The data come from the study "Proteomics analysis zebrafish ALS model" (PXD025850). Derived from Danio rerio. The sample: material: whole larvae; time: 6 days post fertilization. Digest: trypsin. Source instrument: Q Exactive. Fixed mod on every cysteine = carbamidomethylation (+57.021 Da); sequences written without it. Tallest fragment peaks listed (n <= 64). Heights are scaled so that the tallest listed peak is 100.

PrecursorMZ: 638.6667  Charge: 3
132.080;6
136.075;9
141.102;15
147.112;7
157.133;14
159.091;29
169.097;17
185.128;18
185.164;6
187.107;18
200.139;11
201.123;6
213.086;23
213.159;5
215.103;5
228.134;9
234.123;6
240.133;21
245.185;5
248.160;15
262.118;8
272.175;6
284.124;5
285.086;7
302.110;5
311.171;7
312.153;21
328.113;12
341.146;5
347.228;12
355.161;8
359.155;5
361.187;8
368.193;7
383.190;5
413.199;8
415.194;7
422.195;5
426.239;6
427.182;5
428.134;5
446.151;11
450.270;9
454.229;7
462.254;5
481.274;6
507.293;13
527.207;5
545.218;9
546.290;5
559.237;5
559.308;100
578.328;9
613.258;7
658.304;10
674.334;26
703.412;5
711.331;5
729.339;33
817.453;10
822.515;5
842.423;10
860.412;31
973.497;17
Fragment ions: y1 +K = 147.11; y2 +T = 248.16; y3 +V = 347.23; y4 +D = 462.25; y5 +P = 559.31; y6 +D = 674.33; y7 +W = 860.41; y8 +L = 973.50; b2 +IA = 185.13; b8 = 729.34; b9 +L = 842.42; y7-NH3^2+ = 422.20; b8-H2O = 711.33; a2 = 157.13; internal LV-CO = 185.16; internal DV-CO = 187.11; internal VT = 201.12; internal DP = 213.09; internal LV = 213.16; internal DV = 215.10; internal AVG = 228.13; internal PDV = 312.15; internal DPD = 328.11; internal VGSD = 359.16; internal PDVT = 413.20; internal LWD = 415.19; internal DPDV = 427.18; W immonium = 159.09
Peptide: IAVGSDADLVLWDPDVTK 99%
PTMs: none; Monoisotopic mass: 1912.9782 Da; Precursor mass error: +0.0 ppm; Matched intensity: 61%; Cleavages seen: 11 of 17; Source protein: Dihydropyrimidinase-related protein 2b isoform X1 (dpysl2b, A0AC58GKC7); Residues: 472-489; Taxon: Danio rerio